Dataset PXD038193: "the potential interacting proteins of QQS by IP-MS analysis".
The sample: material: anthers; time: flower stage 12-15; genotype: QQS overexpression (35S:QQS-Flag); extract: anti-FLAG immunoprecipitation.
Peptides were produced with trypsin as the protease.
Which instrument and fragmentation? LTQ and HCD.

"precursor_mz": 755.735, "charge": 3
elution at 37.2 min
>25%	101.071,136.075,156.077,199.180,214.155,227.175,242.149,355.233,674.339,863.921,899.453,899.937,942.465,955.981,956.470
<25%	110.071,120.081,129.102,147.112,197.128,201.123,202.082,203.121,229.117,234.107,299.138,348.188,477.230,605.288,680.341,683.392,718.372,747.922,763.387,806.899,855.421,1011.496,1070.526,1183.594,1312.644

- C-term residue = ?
  K (lysine).

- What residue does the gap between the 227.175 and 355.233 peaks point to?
  Gap: 128.058 | Match: glutamine (Q) | Residue mass: 128.059

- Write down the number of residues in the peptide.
  The peptide has 20 residues.

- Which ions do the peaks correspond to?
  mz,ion
147.112,y1
348.188,y3
477.230,y4
605.288,y5
718.372,y6
942.465,y8
1070.526,y9
1312.644,y11
763.387,y13++
806.899,y14++
863.921,y15++
955.981,y17++
680.341,y18+++
227.175,b2
355.233,b3
129.102,y1-H2O
1011.496,y18-NH3++
199.180,a2
201.123,int(VE-CO)
202.082,int(NS)
214.155,int(LQ-CO)
229.117,int(VE)
242.149,int(LQ)
101.071,immonium Q
110.071,immonium H

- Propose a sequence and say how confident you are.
  - LLQLANSNVEIQSHLQENSK - very strong